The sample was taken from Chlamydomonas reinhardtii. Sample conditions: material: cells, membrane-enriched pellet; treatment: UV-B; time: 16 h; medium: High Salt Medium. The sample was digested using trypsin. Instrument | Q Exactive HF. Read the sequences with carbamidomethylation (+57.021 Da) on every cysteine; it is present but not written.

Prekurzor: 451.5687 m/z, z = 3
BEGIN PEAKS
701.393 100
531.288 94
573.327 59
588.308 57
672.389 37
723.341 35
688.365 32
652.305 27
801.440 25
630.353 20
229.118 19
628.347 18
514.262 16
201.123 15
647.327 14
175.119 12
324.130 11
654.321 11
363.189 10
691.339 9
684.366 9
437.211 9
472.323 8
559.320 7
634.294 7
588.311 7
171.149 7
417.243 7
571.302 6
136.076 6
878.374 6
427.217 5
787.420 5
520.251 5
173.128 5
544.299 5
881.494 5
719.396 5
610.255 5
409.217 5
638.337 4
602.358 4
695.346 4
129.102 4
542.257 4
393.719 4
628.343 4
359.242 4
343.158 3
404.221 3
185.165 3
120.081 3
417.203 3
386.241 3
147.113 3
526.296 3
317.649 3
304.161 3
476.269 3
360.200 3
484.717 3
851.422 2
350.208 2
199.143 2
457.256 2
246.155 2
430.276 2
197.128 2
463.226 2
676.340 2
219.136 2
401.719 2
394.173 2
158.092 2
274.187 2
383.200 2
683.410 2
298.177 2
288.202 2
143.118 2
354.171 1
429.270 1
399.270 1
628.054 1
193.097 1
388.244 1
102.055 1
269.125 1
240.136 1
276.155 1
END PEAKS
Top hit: AHDITNAVNLER (0.99)
Calculated mass: 1351.6844 Da | Error: -0.1 ppm | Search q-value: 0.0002 | From protein: RCK N-terminal domain-containing protein (CHLRE_04g220200v5, A0A2K3DU70) | Protein's organism: Chlamydomonas reinhardtii | Neutral mass: 1351.684 Da | Order taken from the database: A1-D3, T5-N6
Marked peaks: {"175.119": "y1", "304.161": "y2", "417.243": "y3", "531.288": "y4", "630.353": "y5", "701.393": "y6", "324.130": "b3", "437.211": "b4", "652.305": "b6", "723.341": "b7", "158.092": "y1-17", "514.262": "y4-17", "684.366": "y6-17", "520.251": "b5-18", "634.294": "b6-18", "317.649": "b6-18^2", "409.217": "a4", "695.346": "a7", "201.123": "int DI-28", "229.118": "int DI", "102.055": "immonium E"}